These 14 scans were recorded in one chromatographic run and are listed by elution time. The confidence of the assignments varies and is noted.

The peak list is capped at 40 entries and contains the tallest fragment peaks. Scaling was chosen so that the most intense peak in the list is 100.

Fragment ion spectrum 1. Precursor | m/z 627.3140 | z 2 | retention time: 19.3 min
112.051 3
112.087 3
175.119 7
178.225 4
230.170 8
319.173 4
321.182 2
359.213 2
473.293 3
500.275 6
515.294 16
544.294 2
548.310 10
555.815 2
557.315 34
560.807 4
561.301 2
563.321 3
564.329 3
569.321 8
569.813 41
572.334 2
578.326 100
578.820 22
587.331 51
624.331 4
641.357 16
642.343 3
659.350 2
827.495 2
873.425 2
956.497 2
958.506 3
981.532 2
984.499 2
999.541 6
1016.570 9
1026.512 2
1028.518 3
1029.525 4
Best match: (tmt)-ERGS(ph)PVSGR
Certainty: 0.99
Modified residues: a TMT 6/10/11-plex tag on the N-terminus and phosphorylation on S4 | Precursor error: +0.5 ppm | Intensity explained: 40% | Organism: Mus musculus | Measured neutral mass: 1252.613 Da
Labelled peaks: 578.326 is prec-H3PO4(2+); 515.294 is y5; 641.357 is b4-H3PO4; 230.170 is tag ion; 175.119 is y1; 319.173 is y3; 112.087 is imm R-NH3; 359.213 is b1; 981.532 is b8-H3PO4; 572.334 is b3; 321.182 is b4-H3PO4(2+)

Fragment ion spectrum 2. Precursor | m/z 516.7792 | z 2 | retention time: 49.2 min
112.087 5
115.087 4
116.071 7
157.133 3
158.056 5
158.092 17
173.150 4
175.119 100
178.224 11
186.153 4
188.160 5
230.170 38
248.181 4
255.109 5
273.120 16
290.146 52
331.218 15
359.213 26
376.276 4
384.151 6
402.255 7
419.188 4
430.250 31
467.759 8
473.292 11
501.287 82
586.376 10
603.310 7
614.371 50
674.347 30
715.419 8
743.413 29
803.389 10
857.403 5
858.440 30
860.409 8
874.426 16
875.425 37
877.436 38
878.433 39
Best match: (tmt)-EAALEDR
Certainty: 0.99
Modified residues: a TMT 6/10/11-plex tag on the N-terminus | Precursor error: -1.1 ppm | Intensity explained: 72% | Organism: Mus musculus | Measured neutral mass: 1031.544 Da
Labelled peaks: 175.119 is y1; 501.287 is b3; 290.146 is y2; 614.371 is b4; 230.170 is tag ion; 430.250 is b2; 858.440 is b6; 674.347 is y6; 743.413 is b5; 359.213 is b1; 158.092 is y1-NH3; 273.120 is y2-NH3; 331.218 is a1; 473.292 is a3; 586.376 is a4; 715.419 is a5; 402.255 is a2; 603.310 is y5; 112.087 is imm R-NH3; 419.188 is y3

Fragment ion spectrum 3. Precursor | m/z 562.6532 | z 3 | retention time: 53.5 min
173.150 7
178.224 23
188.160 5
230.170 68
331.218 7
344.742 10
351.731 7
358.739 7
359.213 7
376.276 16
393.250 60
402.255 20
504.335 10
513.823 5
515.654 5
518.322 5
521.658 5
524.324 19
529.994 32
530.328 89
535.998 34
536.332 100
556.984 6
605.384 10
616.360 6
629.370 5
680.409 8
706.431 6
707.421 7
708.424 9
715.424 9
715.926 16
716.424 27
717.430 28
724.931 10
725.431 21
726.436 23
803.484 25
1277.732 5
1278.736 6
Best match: (tmt)-EK(tmt)S(ph)PTTQK(tmt)
Certainty: 0.99
Modified residues: a TMT 6/10/11-plex tag on the N-terminus, a TMT 6/10/11-plex tag on K2, phosphorylation on S3 and a TMT 6/10/11-plex tag on K8 | Precursor error: +0.5 ppm | Intensity explained: 33% | Measured neutral mass: 1684.938 Da
Labelled peaks: 230.170 is tag ion; 393.250 is b3-H3PO4(2+); 529.994 is prec-H3PO4(3+); 803.484 is y5; 376.276 is y1; 605.384 is y3; 504.335 is y2; 359.213 is b1; 331.218 is a1; 358.739 is b2(2+); 706.431 is y4; 556.984 is prec-NH3(3+)

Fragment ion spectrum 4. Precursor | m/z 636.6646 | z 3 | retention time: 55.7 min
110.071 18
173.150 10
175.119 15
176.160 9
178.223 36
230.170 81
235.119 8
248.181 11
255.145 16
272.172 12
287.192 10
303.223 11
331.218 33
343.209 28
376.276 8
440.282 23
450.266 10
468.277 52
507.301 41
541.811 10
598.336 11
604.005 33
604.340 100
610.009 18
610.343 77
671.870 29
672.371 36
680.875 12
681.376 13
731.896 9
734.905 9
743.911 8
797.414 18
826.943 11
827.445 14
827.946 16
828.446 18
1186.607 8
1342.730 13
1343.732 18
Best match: (tmt)-THPYS(ph)PK(tmt)SEAPR
Certainty: 0.99
Modified residues: a TMT 6/10/11-plex tag on the N-terminus, phosphorylation on S5 and a TMT 6/10/11-plex tag on K7 | Precursor error: +0.6 ppm | Intensity explained: 54% | Organism: Mus musculus | Measured neutral mass: 1906.972 Da
Labelled peaks: 230.170 is tag ion; 468.277 is b2; 507.301 is y7(2+); 672.371 is y10-H3PO4(2+) 13C; 604.005 is prec-H3PO4(3+); 331.218 is b1; 671.870 is y10-H3PO4(2+); 343.209 is y3; 440.282 is a2; 110.071 is imm H; 1343.732 is y10-H3PO4 13C; 797.414 is b5-H3PO4; 255.145 is y2-NH3; 175.119 is y1; 1342.730 is y10-H3PO4; 272.172 is y2; 303.223 is a1; 541.811 is y8-H3PO4(2+); 450.266 is b2-H2O

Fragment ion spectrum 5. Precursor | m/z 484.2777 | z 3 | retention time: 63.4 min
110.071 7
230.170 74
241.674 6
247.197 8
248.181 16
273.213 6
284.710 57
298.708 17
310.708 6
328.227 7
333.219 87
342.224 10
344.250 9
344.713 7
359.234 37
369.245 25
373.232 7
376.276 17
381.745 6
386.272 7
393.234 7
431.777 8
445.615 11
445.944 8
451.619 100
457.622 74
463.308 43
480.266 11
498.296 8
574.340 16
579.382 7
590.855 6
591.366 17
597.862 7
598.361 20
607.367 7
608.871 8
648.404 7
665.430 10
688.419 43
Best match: (tmt)-RPLS(ph)PQSK(tmt)
Certainty: 0.99
Modified residues: a TMT 6/10/11-plex tag on the N-terminus, phosphorylation on S4 and a TMT 6/10/11-plex tag on K8 | Precursor error: +0.1 ppm | Intensity explained: 54% | Organism: Mus musculus | Measured neutral mass: 1449.811 Da
Labelled peaks: 451.619 is prec-H3PO4(3+); 333.219 is b4-H3PO4(2+); 230.170 is tag ion; 463.308 is y2; 688.419 is y4; 298.708 is b3(2+); 591.366 is y3; 376.276 is y1; 574.340 is y3-NH3; 665.430 is b4-H3PO4; 344.713 is y4(2+); 579.382 is b3-NH3; 386.272 is b1; 381.745 is b5-H3PO4(2+)

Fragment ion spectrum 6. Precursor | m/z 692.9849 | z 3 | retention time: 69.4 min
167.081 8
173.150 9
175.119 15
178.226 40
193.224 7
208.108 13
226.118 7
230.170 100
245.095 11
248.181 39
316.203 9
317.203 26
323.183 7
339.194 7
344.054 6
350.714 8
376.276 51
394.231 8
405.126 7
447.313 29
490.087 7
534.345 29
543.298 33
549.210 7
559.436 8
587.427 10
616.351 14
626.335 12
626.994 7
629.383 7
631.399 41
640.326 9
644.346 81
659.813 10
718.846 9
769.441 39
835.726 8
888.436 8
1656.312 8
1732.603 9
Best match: (tmt)-SPETPM(ox)C(cam)GSSS(ph)PSAK(tmt)
Certainty: 0.90
Modified residues: a TMT 6/10/11-plex tag on the N-terminus, oxidation on M6, carbamidomethylation on C7, phosphorylation on S11 and a TMT 6/10/11-plex tag on K15 | Precursor error: +0.9 ppm | Intensity explained: 63% | Organism: Mus musculus | Measured neutral mass: 2075.933 Da
Labelled peaks: 230.170 is tag ion; 644.346 is b4; 376.276 is y1; 631.399 is y4; 543.298 is b3; 447.313 is y2; 534.345 is y3; 317.203 is b1; 616.351 is a4; 626.335 is b4-H2O; 245.095 is int(PM(ox)); 316.203 is y4(2+); 718.846 is y12-H3PO4(2+); 350.714 is y5-H3PO4(2+); 888.436 is b6; 394.231 is y6-H3PO4(2+); 405.126 is int(PM(ox)C(cam))

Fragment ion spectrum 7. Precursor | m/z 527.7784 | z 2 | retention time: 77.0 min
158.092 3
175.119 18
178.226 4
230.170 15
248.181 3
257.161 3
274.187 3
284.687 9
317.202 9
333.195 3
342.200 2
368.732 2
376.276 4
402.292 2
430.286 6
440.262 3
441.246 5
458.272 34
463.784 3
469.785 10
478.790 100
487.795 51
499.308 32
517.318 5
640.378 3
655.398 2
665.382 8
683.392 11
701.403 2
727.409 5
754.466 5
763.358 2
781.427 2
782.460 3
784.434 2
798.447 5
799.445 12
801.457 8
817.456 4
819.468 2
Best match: (tmt)-SLS(ph)PSVR
Certainty: 0.99
Modified residues: a TMT 6/10/11-plex tag on the N-terminus and phosphorylation on S3 | Precursor error: -0.0 ppm | Intensity explained: 62% | Measured neutral mass: 1053.542 Da
Labelled peaks: 478.790 is prec-H3PO4(2+); 458.272 is y4; 499.308 is b3-H3PO4; 175.119 is y1; 230.170 is tag ion; 683.392 is b5-H3PO4; 317.202 is b1; 430.286 is b2; 441.246 is y4-NH3; 274.187 is y2; 782.460 is b6-H3PO4; 158.092 is y1-NH3; 257.161 is y2-NH3; 640.378 is y6-H3PO4; 440.262 is y4-H2O; 402.292 is a2; 763.358 is b5-H2O

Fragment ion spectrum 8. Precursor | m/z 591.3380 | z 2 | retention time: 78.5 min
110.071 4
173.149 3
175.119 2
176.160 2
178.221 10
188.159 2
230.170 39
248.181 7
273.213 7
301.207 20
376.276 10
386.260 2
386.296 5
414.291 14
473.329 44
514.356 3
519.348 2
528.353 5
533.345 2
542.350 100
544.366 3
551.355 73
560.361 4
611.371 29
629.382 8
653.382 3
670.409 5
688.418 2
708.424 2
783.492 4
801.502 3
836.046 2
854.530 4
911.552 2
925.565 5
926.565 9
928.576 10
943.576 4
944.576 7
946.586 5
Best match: (tmt)-AGVT(ph)APK(tmt)
Certainty: 0.99
Modified residues: a TMT 6/10/11-plex tag on the N-terminus, phosphorylation on T4 and a TMT 6/10/11-plex tag on K7 | Precursor error: -0.7 ppm | Intensity explained: 56% | Organism: Mus musculus | Measured neutral mass: 1180.661 Da
Labelled peaks: 542.350 is prec-H3PO4(2+); 473.329 is y2; 230.170 is tag ion; 611.371 is b5-H3PO4; 301.207 is b1; 376.276 is y1; 273.213 is a1; 783.492 is y6-H3PO4; 544.366 is y3; 708.424 is b6-H3PO4

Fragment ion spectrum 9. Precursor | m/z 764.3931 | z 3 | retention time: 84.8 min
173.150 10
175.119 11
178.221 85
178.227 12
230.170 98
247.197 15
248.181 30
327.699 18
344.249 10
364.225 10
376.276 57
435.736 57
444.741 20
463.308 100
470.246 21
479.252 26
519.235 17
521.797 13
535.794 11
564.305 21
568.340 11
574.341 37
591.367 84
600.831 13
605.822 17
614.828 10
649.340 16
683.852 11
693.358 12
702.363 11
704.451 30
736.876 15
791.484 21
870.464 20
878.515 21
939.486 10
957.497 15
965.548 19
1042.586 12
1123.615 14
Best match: (tmt)-RAQS(ph)TDSLGTSSSLQSK(tmt)
Certainty: 0.90
Modified residues: a TMT 6/10/11-plex tag on the N-terminus, phosphorylation on S4 and a TMT 6/10/11-plex tag on K17 | Precursor error: +0.1 ppm | Intensity explained: 66% | Organism: Mus musculus | Measured neutral mass: 2290.157 Da
Labelled peaks: 463.308 is y2; 230.170 is tag ion; 591.367 is y3; 435.736 is b6-H3PO4(2+); 376.276 is y1; 574.341 is y3-NH3; 704.451 is y4; 479.252 is b7-H3PO4(2+); 878.515 is y6; 791.484 is y5; 564.305 is b9-H3PO4(2+); 870.464 is b6-H3PO4; 965.548 is y7; 327.699 is b4-H3PO4(2+); 519.235 is b7-H2O(2+); 957.497 is b7-H3PO4; 1123.615 is y9; 568.340 is b3-NH3; 535.794 is b8-H3PO4(2+); 614.828 is b10-H3PO4(2+)

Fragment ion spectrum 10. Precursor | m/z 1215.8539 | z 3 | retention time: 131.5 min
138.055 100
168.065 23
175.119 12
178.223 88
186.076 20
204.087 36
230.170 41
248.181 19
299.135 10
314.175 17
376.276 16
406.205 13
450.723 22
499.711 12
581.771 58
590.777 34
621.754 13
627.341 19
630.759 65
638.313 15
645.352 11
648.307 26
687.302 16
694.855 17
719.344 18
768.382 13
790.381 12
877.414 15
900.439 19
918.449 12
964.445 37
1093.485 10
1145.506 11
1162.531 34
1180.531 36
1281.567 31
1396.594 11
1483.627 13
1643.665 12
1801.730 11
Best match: (tmt)-RGS(ph)DASDFDLLETQSAC(cam)SDTSESSAAGGQGSSR
Certainty: 0.65
Other candidates: (tmt)-RGSDAS(ph)DFDLLETQSAC(cam)SDTSESSAAGGQGSSR (0.35)
The peaks do not settle the modification site.
Organism: Mus musculus | Measured neutral mass: 3644.540 Da
Labelled peaks, taking the likeliest candidate: 630.759 is b9(2+); 581.771 is b9-H3PO4(2+); 230.170 is tag ion; 964.445 is y11; 1180.531 is y13; 1162.531 is b9-H3PO4; 1281.567 is y14; 648.307 is y7; 450.723 is b7-H3PO4(2+); 627.341 is b4-H3PO4; 900.439 is b7-H3PO4; 719.344 is y8; 694.855 is b11-H3PO4(2+); 314.175 is b4-H3PO4(2+); 687.302 is b10(2+); 638.313 is b10-H3PO4(2+); 877.414 is y10; 621.754 is b9-H2O(2+); 1483.627 is y16; 406.205 is y4; 175.119 is y1; 1643.665 is y17; 790.381 is y9; 499.711 is b7(2+); 1396.594 is y15; 1801.730 is y19; 1093.485 is y12

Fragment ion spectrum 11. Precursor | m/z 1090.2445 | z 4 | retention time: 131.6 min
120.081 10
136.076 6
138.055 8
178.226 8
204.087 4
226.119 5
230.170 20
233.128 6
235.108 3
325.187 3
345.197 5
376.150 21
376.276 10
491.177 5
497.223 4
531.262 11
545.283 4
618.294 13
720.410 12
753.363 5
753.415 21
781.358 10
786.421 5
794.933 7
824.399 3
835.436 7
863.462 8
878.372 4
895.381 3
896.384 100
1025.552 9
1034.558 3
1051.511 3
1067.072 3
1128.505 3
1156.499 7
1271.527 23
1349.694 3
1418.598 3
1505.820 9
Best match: (tmt)-DGESYDPYDFSEAETQM(ox)PQVHT(ph)PK(tmt)TDDSQEK(tmt)
Certainty: 0.98
Modified residues: a TMT 6/10/11-plex tag on the N-terminus, oxidation on M17, phosphorylation on T22, a TMT 6/10/11-plex tag on K24 and a TMT 6/10/11-plex tag on K31 | Precursor error: -0.3 ppm | Intensity explained: 88% | Organism: Mus musculus | Measured neutral mass: 4356.949 Da
Labelled peaks: 896.384 is b6; 1271.527 is b9; 753.415 is y9(2+); 376.150 is int(YDP); 230.170 is tag ion; 618.294 is b4; 720.410 is y4; 531.262 is b3; 781.358 is b5; 376.276 is y1; 120.081 is imm F; 1025.552 is y14-H3PO4(2+); 1505.820 is y9; 863.462 is y11-H3PO4(2+); 835.436 is y5; 794.933 is y10-H3PO4(2+); 1156.499 is b8; 136.076 is imm Y; 753.363 is a5; 345.197 is b1; 491.177 is int(DPYD); 226.119 is int(PQ); 786.421 is int(PK(tmt)TDD); 878.372 is b6-H2O; 325.187 is int(PQV); 1051.511 is y7; 1418.598 is b10; 235.108 is int(FS); 1128.505 is a8

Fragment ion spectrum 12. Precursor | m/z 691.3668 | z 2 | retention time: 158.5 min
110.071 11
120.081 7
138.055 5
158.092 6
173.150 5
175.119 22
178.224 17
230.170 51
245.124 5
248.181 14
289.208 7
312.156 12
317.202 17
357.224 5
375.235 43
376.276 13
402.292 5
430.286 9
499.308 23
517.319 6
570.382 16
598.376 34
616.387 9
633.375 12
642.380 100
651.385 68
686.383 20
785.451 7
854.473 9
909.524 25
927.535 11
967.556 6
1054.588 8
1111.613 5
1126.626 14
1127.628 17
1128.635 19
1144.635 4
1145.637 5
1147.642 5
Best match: (tmt)-SLS(ph)VPVDLSR
Certainty: 0.99
Modified residues: a TMT 6/10/11-plex tag on the N-terminus and phosphorylation on S3 | Precursor error: -1.9 ppm | Intensity explained: 60% | Organism: Mus musculus | Measured neutral mass: 1380.719 Da
Labelled peaks: 642.380 is prec-H3PO4(2+); 230.170 is tag ion; 375.235 is y3; 598.376 is b4-H3PO4; 909.524 is b7-H3PO4; 499.308 is b3-H3PO4; 175.119 is y1; 686.383 is y6; 317.202 is b1; 312.156 is int(PVD); 854.473 is y8-H3PO4; 430.286 is b2; 785.451 is y7; 289.208 is a1; 967.556 is y9-H3PO4; 158.092 is y1-NH3; 402.292 is a2; 245.124 is y2-NH3; 357.224 is y3-H2O

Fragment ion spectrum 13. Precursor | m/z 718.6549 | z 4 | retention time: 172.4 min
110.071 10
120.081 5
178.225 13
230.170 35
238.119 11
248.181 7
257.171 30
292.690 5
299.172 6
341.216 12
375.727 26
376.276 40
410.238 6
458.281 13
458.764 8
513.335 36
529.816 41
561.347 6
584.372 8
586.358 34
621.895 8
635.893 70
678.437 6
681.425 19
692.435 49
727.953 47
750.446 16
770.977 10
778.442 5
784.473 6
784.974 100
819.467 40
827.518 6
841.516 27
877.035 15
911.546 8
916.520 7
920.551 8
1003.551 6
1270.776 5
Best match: (tmt)-LDQK(tmt)DLVLANLASPSS(ph)PAHK(tmt)
Certainty: 0.98
Modified residues: a TMT 6/10/11-plex tag on the N-terminus, a TMT 6/10/11-plex tag on K4, phosphorylation on S16 and a TMT 6/10/11-plex tag on K20 | Precursor error: +1.0 ppm | Intensity explained: 82% | Organism: Mus musculus | Measured neutral mass: 2870.590 Da
Labelled peaks: 784.974 is b10(2+); 635.893 is b7(2+); 692.435 is b8(2+); 727.953 is b9(2+); 529.816 is b5(2+); 376.276 is y1; 513.335 is y2; 230.170 is tag ion; 586.358 is b6(2+); 257.171 is y2(2+); 841.516 is b11(2+); 375.727 is y5-H3PO4(2+); 681.425 is y4; 750.446 is y5-H3PO4; 877.035 is b12(2+); 458.281 is b2; 341.216 is y4(2+); 110.071 is imm H; 911.546 is b13-H2O(2+); 920.551 is b13(2+); 584.372 is y3; 299.172 is int(LAN); 1270.776 is b7; 292.690 is y3(2+)

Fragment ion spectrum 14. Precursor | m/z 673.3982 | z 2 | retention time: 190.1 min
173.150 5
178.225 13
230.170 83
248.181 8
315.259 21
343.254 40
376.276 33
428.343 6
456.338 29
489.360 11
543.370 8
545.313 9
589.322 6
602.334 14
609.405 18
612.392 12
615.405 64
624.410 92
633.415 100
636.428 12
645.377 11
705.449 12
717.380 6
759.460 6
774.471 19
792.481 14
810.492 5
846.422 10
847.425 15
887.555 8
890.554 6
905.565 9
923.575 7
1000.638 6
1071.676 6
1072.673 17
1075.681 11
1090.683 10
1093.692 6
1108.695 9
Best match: (tmt)-LLSS(ph)FLK(tmt)
Certainty: 0.85
Other candidates: (tmt)-LISS(ph)FLK(tmt) (0.10)
Mass alone cannot separate the I and L versions.
Modified residues: a TMT 6/10/11-plex tag on the N-terminus, phosphorylation on S4 and a TMT 6/10/11-plex tag on K7 | Precursor error: -0.4 ppm | Intensity explained: 50% | Measured neutral mass: 1344.782 Da
Labelled peaks, taking the likeliest candidate: 624.410 is prec-H3PO4(2+); 230.170 is tag ion; 343.254 is b1; 376.276 is y1; 456.338 is b2; 315.259 is a1; 792.481 is y5-H3PO4; 705.449 is y4-H3PO4; 612.392 is b4-H3PO4; 636.428 is y3; 489.360 is y2; 905.565 is y6-H3PO4; 543.370 is b3; 759.460 is b5-H3PO4; 428.343 is a2

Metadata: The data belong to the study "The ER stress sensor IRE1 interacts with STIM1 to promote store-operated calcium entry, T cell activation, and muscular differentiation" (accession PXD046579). Organism(s): Mus musculus. Phosphoproteomic comparison of IRE1 knockout mouse embryonic fibroblasts with knockout cells re-expressing HA-tagged IRE1, grown in 25 mM glucose medium. Biological replicates of both genotypes were TMT-labelled, pooled and analysed in a single multiplexed run after phosphopeptide enrichment. The sample: strain: mouse embryonic fibroblasts; material: cells; medium: 25 mM glucose medium; extract: Fe-NTA phosphopeptide enrichment; mixed genotypes: IRE1 knockout and IRE1 knockout with IRE1-HA re-expression. Peptides were produced with trypsin as the protease. Measured on Orbitrap Fusion Lumos (HCD).